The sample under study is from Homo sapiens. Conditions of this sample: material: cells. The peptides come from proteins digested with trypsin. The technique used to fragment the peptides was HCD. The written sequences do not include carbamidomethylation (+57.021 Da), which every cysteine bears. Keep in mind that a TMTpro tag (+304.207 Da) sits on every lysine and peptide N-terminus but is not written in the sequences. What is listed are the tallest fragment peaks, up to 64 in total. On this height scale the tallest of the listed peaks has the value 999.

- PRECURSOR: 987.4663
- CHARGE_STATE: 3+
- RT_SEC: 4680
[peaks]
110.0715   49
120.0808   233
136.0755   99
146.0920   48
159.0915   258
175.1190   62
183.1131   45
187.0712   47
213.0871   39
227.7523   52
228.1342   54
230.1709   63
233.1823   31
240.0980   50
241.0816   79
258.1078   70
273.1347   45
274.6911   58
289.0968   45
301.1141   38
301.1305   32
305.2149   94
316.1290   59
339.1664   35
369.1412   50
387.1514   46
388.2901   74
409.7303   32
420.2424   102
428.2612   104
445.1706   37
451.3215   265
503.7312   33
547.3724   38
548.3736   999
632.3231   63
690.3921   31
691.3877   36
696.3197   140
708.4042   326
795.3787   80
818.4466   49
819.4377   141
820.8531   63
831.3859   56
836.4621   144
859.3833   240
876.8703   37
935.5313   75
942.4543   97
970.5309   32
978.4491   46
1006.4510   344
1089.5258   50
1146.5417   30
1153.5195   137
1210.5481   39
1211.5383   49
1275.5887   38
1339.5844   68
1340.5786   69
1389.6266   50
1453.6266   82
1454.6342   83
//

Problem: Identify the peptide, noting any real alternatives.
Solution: DM[Oxidation]EYFFGENWEEQVQCPK
Conf.: very high

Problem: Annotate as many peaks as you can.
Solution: 120.0808 = imm. F | 136.0755 = imm. Y | 159.0915 = imm. W | 187.0712 = GE internal | 228.1342 = QV internal | 240.0980 = EQ-H2O internal | 258.1078 = EQ internal | 273.1347 = NW-CO internal | 274.6911 = y2++ | 289.0968 = QC internal | 301.1141 = GEN internal | 301.1305 = NW internal | 305.2149 = intact tag | 316.1290 = WE internal | 369.1412 = EEQ-H2O internal | 387.1514 = EEQ internal | 420.2424 = b1 | 445.1706 = WEE internal | 451.3215 = y1 | 548.3736 = y2 | 632.3231 = b3-CH4SO | 690.3921 = y3-H2O | 696.3197 = b3 | 708.4042 = y3 | 818.4466 = y4-H2O | 819.4377 = y4-NH3 | 831.3859 = a4 | 836.4621 = y4 | 859.3833 = b4 | 935.5313 = y5 | 942.4543 = b5-CH4SO | 1006.4510 = b5 | 1089.5258 = b6-CH4SO | 1146.5417 = b7-CH4SO | 1153.5195 = b6 | 1210.5481 = b7 | 1275.5887 = b8-CH4SO | 1339.5844 = b8 | 1340.5786 = b8 13C | 1389.6266 = b9-CH4SO | 1453.6266 = b9 | 1454.6342 = b9 13C

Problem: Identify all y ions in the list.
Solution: y1, y2, y3, y4 and y5.